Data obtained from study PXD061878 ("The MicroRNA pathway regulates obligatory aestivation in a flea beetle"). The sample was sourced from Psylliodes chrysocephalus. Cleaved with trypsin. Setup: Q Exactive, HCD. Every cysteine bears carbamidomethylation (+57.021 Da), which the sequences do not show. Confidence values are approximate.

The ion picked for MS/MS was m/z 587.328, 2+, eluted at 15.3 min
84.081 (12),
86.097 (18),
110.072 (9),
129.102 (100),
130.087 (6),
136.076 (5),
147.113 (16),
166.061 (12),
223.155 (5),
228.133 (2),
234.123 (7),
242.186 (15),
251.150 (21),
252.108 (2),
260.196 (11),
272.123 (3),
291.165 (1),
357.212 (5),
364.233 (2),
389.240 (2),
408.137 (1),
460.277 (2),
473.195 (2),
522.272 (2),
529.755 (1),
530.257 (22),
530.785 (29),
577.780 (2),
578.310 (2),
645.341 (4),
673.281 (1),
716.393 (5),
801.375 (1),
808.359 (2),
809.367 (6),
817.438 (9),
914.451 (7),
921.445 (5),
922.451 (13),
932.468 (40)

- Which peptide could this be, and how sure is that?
  #1 IKDTANAAEIK, 99%

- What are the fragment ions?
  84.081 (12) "K-NH3 immonium",
86.097 (18) "L/I immonium",
110.072 (9) "?",
129.102 (100) "y1-H2O",
130.087 (6) "y1-NH3",
136.076 (5) "?",
147.113 (16) "y1",
166.061 (12) "?",
223.155 (5) "?",
228.133 (2) "?",
234.123 (7) "?",
242.186 (15) "b2",
251.150 (21) "?",
252.108 (2) "?",
260.196 (11) "y2",
272.123 (3) "internal AAE",
291.165 (1) "?",
357.212 (5) "b3",
364.233 (2) "?",
389.240 (2) "y3",
408.137 (1) "?",
460.277 (2) "y4",
473.195 (2) "?",
522.272 (2) "y10-NH3++",
529.755 (1) "?",
530.257 (22) "?",
530.785 (29) "y10++",
577.780 (2) "?",
578.310 (2) "?",
645.341 (4) "?",
673.281 (1) "?",
716.393 (5) "y7",
801.375 (1) "?",
808.359 (2) "?",
809.367 (6) "?",
817.438 (9) "y8",
914.451 (7) "b9",
921.445 (5) "?",
922.451 (13) "?",
932.468 (40) "y9"
Probably co-isolated: IHLCQTGAGSK, charge 2, m/z 586.30; its peaks: b2 251.150, y3 291.165, b3 364.233, y8 808.359, y9 921.445